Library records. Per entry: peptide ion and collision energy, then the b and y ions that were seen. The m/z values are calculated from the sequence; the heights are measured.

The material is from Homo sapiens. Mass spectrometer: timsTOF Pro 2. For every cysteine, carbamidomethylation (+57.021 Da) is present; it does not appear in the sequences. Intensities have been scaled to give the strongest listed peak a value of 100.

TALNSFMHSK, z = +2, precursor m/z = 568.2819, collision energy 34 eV
    371.204	85 y3
    502.244	81 y4
    736.345	68 y6
    850.388	100 y7
    963.472	65 y8

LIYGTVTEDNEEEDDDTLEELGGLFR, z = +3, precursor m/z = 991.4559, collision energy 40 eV
    322.187	82 y2
    390.239	90 b3
    435.271	55 y3
    492.293	59 y4
    517.287	52 y9^2
    548.308	65 b5
    549.314	69 y5
    625.325	74 y11^2
    647.376	64 b6
    662.398	59 y6
    740.352	73 y13^2
    748.424	100 b7
    791.441	91 y7
    877.467	65 b8
    920.484	49 y8
    990.937	51 y17^2
    992.494	46 b9
    1033.568	43 y9
    1134.615	47 y10
    1163.496	91 y20^2
    1213.030	91 y21^2
    1235.579	9 b11
    1249.642	30 y11

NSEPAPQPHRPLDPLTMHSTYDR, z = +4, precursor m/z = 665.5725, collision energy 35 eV
    562.264	37 y9^2
    610.790	100 y10^2
    641.289	35 y5
    720.355	36 b13^2
    778.348	82 y6
    968.478	42 y16^2
    1010.436	32 y8
    1081.034	40 y18^2
    1165.079	27 y20^2

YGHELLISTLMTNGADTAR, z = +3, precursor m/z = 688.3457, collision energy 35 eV
    357.184	84 b6^2
    462.231	100 y4
    487.194	57 b4
    533.268	57 y5
    600.278	48 b5
    704.332	72 y7
    713.362	45 b6
    805.380	45 y8
    936.420	48 y9
    1014.525	50 b9
    1150.552	42 y11

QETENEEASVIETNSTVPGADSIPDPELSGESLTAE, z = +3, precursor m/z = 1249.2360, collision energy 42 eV
    649.304	100 y6
    1117.464	33 b10
    1132.537	66 y11
    1230.548	61 b11
    1344.617	49 y13

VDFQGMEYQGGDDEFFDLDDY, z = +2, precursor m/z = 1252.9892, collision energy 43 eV
    297.108	15 y2
    412.135	44 y3
    525.219	15 y4
    640.246	33 y5
    678.292	63 b6
    787.314	33 y6
    807.334	100 b7
    934.383	25 y7
    970.398	37 b8
    1063.426	30 y8
    1098.456	44 b9
    1178.452	13 y9
    1212.499	20 b11
    1407.522	29 y12
    1442.553	28 b13
    1535.581	42 y13
    1698.644	11 y14

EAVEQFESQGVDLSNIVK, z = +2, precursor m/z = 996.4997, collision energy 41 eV
    300.155	27 b3
    359.265	52 y3
    429.198	6 b4
    473.308	22 y4
    557.257	40 b5
    560.340	49 y5
    673.424	27 y6
    704.325	27 b6
    788.451	46 y7
    833.368	40 b7
    887.520	41 y8
    920.400	22 b8
    944.541	100 y9
    1048.458	30 b9
    1072.600	36 y10
    1105.480	15 b10
    1159.632	51 y11
    1204.548	22 b11
    1288.674	32 y12
    1319.575	48 b12
    1432.659	25 b13
    1435.743	28 y13
    1519.691	30 b14
    1563.801	35 y14
    1692.844	12 y15

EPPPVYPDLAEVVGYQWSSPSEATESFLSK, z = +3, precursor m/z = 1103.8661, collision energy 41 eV
    494.297	42 y4
    520.277	99 b5
    581.329	100 y5
    598.296	70 y11^2
    683.340	44 b6
    710.372	39 y6
    811.420	11 y7
    882.457	29 y8
    1001.973	36 y18^2
    1008.504	10 b9
    1011.499	45 y9
    1079.541	47 b10
    1195.584	42 y11
    1307.652	56 b12
    1555.728	28 y14

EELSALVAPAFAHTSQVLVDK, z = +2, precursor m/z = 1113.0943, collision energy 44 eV
    459.209	62 b4
    474.292	100 y4
    530.246	79 b5
    643.330	63 b6
    742.398	27 b7
    813.435	45 b8
    889.499	21 y8
    910.488	49 b9
    1412.753	90 y13
    1437.737	56 b14
    1483.790	63 y14

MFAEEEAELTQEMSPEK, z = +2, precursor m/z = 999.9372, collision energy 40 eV
    373.208	67 y3
    460.240	20 y4
    591.281	16 y5
    608.238	51 b5
    720.323	14 y6
    737.281	40 b6
    808.318	71 b7
    848.382	64 y7
    937.361	38 b8
    949.430	100 y8
    1050.445	39 b9
    1151.493	8 b10
    1191.556	18 y10
    1262.593	37 y11
    1391.636	43 y12
    1520.678	45 y13
    1539.634	43 b13

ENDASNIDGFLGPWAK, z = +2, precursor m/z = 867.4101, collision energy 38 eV
    218.150	49 y2
    359.120	48 b3
    404.229	5 y3
    430.157	54 b4
    501.282	40 y4
    517.189	22 b5
    558.303	100 y5
    631.232	49 b6
    671.388	18 y6
    744.316	28 b7
    818.456	47 y7
    859.343	29 b8
    875.477	29 y8
    990.504	34 y9
    1063.433	27 b10
    1103.588	17 y10
    1176.517	29 b11
    1217.631	7 y11
    1304.663	11 y12
    1375.700	5 y13
    1490.727	6 y14

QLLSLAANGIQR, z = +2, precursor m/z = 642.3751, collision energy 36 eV
    242.150	43 b2
    355.234	42 b3
    416.262	43 y3
    473.283	27 y4
    555.350	36 b5
    587.326	100 y5
    658.363	64 y6
    729.400	26 y7
    842.484	38 y8
    929.516	56 y9
    1042.600	21 y10
    1155.684	63 y11

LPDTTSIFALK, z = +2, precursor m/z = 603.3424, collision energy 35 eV
    260.197	100 y2
    478.302	37 y4
    528.266	98 b5
    678.419	82 y6
    728.383	38 b7
    779.466	46 y7
    875.451	44 b8
    880.514	42 y8
    946.488	30 b9
    995.541	35 y9
    1059.572	50 b10
    1092.594	28 y10